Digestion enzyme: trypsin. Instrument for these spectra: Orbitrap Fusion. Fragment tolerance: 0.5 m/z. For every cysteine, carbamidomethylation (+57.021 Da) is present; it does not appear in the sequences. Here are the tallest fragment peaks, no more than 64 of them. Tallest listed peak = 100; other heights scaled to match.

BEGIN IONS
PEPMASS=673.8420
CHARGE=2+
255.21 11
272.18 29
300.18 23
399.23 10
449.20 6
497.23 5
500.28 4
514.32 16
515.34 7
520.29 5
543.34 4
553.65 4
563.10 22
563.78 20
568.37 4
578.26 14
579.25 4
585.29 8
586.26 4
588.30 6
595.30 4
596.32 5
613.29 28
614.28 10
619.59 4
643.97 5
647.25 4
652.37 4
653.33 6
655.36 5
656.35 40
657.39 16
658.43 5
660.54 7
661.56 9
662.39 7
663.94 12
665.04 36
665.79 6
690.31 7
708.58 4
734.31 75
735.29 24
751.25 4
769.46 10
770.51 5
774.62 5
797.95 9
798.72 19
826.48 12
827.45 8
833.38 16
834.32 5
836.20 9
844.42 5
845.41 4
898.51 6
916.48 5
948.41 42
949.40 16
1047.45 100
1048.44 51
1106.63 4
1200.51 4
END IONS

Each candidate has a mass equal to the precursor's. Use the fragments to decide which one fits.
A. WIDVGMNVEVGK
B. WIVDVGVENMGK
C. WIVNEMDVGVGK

Answer: B, WIVDVGVENMGK. Matched b and y ion counts: 5 for A, 13 for B and 6 for C.

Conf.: firm
Labelled peaks: 272.18 a2, 300.18 b2, 399.23 b3, 449.20 y4, 497.23 b4-NH3, 514.32 b4, 515.34 b4 M+1, 578.26 y5, 579.25 y5 M+1, 585.29 a5, 595.30 b5-H2O, 596.32 b5-NH3, 613.29 b5, 614.28 b5 M+1, 652.37 b6-H2O, 665.04 parent-H2O^2, 734.31 y7, 735.29 y7 M+1, 769.46 b7, 770.51 b7 M+1, 833.38 y8, 834.32 y8 M+1, 898.51 b8, 948.41 y9, 949.40 y9 M+1, 1047.45 y10, 1048.44 y10 M+1, 1200.51 b11